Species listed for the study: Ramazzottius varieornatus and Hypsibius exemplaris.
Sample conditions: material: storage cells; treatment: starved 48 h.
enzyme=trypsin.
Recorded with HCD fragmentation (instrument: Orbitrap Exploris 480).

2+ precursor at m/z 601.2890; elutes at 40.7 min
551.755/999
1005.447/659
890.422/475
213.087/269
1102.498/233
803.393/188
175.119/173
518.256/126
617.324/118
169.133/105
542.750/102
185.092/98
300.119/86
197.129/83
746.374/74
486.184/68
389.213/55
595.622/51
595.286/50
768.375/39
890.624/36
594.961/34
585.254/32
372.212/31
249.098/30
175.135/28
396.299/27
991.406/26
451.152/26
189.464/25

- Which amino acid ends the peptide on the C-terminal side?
  Arginine, i.e. R.

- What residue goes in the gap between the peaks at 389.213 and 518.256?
  The peaks are 129.043 apart, matching glutamate (E) with residue mass 129.043.

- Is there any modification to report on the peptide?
  No, there is none to report.

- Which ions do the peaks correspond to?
  a2 = 169.133; y1 = 175.119; internal PD-CO = 185.092; b2 = 197.129; internal PD = 213.087; internal PDS = 300.119; y3 = 389.213; internal PDSGE = 486.184; y4 = 518.256; y10-H2O^2+ = 542.750; y10^2+ = 551.755; b6 = 585.254; y5 = 617.324; y6 = 746.374; y7 = 803.393; y8 = 890.422; y9 = 1005.447; y10 = 1102.498

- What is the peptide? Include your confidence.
  #1 VPDSGEVEVDR (0.99)

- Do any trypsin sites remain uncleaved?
  Count: 0.

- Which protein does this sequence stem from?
  Aldehyde dehydrogenase domain-containing protein (RvY_14592-1, A0A1D1W0A5, Ramazzottius varieornatus), residues 41 to 51.

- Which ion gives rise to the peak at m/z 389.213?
  The peak at m/z 389.213 is assigned to y3, which represents the last 3 residues (VDR), charge 1+.